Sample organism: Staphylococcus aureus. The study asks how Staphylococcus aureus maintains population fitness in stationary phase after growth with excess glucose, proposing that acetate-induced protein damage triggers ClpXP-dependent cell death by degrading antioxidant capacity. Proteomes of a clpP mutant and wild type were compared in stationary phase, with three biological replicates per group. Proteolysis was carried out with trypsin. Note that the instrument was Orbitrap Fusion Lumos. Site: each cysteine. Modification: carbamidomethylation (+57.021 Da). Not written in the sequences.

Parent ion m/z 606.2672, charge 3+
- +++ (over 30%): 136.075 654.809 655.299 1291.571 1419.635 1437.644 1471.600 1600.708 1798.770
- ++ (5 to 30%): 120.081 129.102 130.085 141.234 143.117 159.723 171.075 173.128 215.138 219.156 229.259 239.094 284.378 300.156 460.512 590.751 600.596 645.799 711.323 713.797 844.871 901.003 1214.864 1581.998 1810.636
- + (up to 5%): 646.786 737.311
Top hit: no peptide assigned
Observed mass: 1815.780 Da